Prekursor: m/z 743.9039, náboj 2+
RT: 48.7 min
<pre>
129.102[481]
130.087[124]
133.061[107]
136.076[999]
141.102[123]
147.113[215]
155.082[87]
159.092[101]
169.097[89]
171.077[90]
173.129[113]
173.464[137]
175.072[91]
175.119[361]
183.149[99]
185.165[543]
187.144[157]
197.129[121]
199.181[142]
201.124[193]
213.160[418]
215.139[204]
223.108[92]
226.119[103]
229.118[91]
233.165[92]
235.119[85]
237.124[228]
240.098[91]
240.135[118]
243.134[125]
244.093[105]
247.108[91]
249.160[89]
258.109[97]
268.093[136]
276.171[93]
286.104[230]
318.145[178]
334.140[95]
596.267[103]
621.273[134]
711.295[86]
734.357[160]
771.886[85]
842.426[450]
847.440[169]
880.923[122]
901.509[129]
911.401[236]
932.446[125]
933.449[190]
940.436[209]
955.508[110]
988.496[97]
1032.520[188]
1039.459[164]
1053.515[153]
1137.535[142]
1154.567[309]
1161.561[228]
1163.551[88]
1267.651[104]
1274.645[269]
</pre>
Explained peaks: 129.10 y1-H2O; 130.09 y1-NH3; 147.11 y1; 185.17 a2; 213.16 b2; 621.27 y5; 734.36 y6; 847.44 y7; 1032.52 y9; 1161.56 y10; 1274.65 y11
Leading candidate: VIIENALLTDEEK
ID confidence: confident
Could also be: none close
Mods: none | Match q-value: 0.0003 | Observed mass: 1485.793 Da | Order taken from the database: V1-I2, N5-A6, T9-E12

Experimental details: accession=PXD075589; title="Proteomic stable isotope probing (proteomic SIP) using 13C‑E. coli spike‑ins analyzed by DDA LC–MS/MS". Conditions of this sample: organism: mouse gut microbiome with Escherichia coli spike-in; material: feces peptides spiked with E. coli peptides; treatment: 13C-labeled E. coli peptide spike-in; dose: 2 atom% 13C. Enzyme used for proteolysis: trypsin. Data were collected with HCD fragmentation on Orbitrap Fusion.